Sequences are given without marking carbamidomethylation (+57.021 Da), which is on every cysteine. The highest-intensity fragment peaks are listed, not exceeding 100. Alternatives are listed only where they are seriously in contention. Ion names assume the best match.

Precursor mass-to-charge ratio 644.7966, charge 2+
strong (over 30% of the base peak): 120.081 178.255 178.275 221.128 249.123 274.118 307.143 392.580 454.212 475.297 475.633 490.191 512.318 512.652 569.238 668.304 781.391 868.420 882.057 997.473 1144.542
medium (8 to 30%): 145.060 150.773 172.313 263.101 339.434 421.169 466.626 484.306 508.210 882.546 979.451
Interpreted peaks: 307.143 y2; 454.212 y3; 569.238 y4; 668.304 y5; 781.391 y6; 868.420 y7; 997.473 y8; 1144.542 y9; 145.060 b1; 421.169 b3; 508.210 b4; 979.451 y8-H2O; 274.118 b2-H2O; 490.191 b4-H2O; 263.101 int(DF); 120.081 imm F
Top candidate: (carb)-TFESLVDFCK
Posterior probability: 0.90
Elemental formula: C57H85N13O19S; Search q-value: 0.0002; From protein: Hydroxyacyl-coenzyme A dehydrogenase, mitochondrial (Hadh, Q61425); Residues: 193-202; Observed mass: 1287.579 Da; Residues the ladder does not order: C9-K10

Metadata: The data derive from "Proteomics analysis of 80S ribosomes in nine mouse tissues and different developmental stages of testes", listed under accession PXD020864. Sample origin: Mus musculus. 80S monosomes isolated; proteins extracted in urea buffer, trypsin digested, desalted on tC18 Sep-Pak; nanoLC (Easy-nLC 1200, PepMap C18 trap and 25 cm analytical column) coupled to Orbitrap Fusion Lumos. Protein digestion was performed with trypsin. Instrument: Orbitrap Fusion Lumos, HCD.